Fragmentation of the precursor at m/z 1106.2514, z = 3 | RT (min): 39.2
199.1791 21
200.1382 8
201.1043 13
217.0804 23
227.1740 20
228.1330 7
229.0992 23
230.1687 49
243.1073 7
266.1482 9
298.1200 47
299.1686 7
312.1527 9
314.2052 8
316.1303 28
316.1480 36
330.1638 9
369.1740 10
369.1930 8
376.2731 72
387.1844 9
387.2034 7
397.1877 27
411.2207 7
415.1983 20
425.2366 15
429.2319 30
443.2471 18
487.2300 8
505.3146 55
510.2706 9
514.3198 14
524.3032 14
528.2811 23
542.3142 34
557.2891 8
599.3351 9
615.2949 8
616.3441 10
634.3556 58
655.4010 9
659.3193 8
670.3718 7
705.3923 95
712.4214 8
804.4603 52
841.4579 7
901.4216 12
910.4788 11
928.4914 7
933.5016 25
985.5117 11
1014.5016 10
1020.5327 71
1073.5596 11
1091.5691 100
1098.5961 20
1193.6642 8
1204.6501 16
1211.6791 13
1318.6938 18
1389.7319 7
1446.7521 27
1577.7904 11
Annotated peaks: y1 +K(+229.16) (376.27) | y2 +E (505.31) | y3 +E (634.36) | y4 +A (705.39) | y5 +V (804.46) | y6 +E (933.50) | y7 +S (1020.53) | y8 +A (1091.57) | y9 +I (1204.65) | y10 +N (1318.69) | y11 +A (1389.73) | y12 +G (1446.75) | y13 +M (1577.79) | b8^2+ (542.31) | y3-H2O (616.34) | y8-H2O (1073.56) | NI-CO internal (200.14) | SE internal (217.08) | NI internal (228.13) | GAN internal (243.11) | ANI internal (299.17) | SEV internal (316.15) | ASEV internal (387.18) | GIPM(+15.99) internal (415.20) | tag ion (230.17)
Top hit: (+229.16)-EVIGERLGIPM(+15.99)SVLMGANIASEVAEEK(+229.16)
Est. probability: 0.70
Competing matches: (+229.16)-EVIGERLGIP(+15.99)MSVLMGANIASEVAEEK(+229.16) (0.10); (+229.16)-EVIGERLGIPMSVLM(+15.99)GANIASEVAEEK(+229.16) (0.05)
These differ only in where the modification sits.

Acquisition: The digesting enzyme was trypsin. The method of fragmentation was HCD.